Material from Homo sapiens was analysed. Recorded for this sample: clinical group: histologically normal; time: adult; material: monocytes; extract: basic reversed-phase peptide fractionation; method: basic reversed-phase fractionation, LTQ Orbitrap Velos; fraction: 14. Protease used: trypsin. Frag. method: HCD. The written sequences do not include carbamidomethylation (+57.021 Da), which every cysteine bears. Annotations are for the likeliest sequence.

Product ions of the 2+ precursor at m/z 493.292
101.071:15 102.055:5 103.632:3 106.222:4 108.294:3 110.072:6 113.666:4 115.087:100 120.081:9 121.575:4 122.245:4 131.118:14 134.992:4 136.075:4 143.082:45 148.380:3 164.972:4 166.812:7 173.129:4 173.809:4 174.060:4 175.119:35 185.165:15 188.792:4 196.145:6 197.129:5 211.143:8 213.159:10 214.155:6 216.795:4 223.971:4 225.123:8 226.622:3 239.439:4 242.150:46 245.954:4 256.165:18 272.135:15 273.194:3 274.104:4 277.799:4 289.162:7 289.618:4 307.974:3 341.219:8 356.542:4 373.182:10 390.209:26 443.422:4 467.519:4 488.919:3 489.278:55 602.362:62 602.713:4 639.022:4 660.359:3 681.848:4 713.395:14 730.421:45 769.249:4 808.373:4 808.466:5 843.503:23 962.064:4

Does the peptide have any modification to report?
Yes, it bears carbamylation on the N-terminus.

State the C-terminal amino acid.
Arginine, symbol R.

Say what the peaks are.
175.119 (y(1)), 289.162 (y(2)), 390.209 (y(3)), 489.278 (y(4)), 602.362 (y(5)), 730.421 (y(6)), 843.503 (y(7)), 143.082 (b(1)), 256.165 (b(2)), 272.135 (y(2)-17), 373.182 (y(3)-17), 713.395 (y(6)-17), 115.087 (a(1)), 185.165 (internal IV-28), 213.159 (internal IV), 214.155 (internal LQ-28), 242.150 (internal LQ), 341.219 (internal QIV), 101.071 (Imm-Q)

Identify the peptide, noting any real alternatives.
(carb)-VLQIVTNR - very strong

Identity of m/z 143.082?
That's b(1) at m/z 143.082, in other words the first residue (V), charge 1+.

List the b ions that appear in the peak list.
b1 and b2.